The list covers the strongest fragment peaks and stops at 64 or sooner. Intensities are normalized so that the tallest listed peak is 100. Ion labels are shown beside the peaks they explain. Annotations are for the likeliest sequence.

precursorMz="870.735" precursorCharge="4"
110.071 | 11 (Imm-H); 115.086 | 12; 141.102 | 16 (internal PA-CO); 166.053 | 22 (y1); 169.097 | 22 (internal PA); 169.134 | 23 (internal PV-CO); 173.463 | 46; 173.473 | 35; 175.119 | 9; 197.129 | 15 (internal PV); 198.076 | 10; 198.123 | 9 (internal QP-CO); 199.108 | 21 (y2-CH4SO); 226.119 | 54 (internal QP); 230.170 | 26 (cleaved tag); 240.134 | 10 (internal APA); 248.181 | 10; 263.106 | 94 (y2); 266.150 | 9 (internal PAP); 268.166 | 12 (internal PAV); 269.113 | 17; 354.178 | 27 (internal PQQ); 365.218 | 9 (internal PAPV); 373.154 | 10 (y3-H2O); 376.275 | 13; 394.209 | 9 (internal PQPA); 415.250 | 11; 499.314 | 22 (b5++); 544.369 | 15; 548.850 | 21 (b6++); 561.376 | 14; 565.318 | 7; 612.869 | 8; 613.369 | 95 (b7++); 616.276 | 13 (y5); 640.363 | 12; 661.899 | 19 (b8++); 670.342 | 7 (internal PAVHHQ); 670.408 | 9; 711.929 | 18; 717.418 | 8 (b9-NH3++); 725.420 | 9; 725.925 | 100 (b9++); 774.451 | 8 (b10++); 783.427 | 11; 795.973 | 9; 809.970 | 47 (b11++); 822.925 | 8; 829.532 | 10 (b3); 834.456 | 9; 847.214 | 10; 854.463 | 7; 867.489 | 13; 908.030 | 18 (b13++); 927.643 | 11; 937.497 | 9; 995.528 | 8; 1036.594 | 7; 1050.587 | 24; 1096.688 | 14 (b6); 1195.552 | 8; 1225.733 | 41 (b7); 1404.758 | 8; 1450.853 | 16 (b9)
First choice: (tmt)-NK(tmt)QPAVEPQPAPVPVAPAVHHQIPQQPM(ox) (90%)
PTMs: a TMT 6/10/11-plex tag on the N-terminus, a TMT 6/10/11-plex tag on K2 and oxidation on M28
Elemental formula: C151[13C]8H253N41[15N]2O42S
Theoretical neutral mass: 3478.8913 Da
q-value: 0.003
Protein: Putative high mobility group protein (CTHT_0060550, G0SF24)
Species: Chaetomium thermophilum
Observed mass: 3478.911 Da
Peptide ends: one end was not made by the enzyme
Order not shown by the fragments: N1-Q3, P4-A5, P12-V13, P14-I23, P24-Q26

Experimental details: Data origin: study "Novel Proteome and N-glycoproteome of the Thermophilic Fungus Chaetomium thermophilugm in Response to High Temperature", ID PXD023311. Sample from Thermochaetoides thermophila. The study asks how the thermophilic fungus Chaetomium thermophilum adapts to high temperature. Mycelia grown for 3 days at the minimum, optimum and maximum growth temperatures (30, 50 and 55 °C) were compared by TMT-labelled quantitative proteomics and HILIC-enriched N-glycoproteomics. The sample: strain: CGMCC 3.17990; material: mycelium; medium: CCM medium; time: 3 days growth; temperature: 30, 50 and 55 °C mixed in one TMT set; fraction: 1. enzyme=trypsin. Tandem mass spectra were obtained on Q Exactive Plus by means of HCD fragmentation.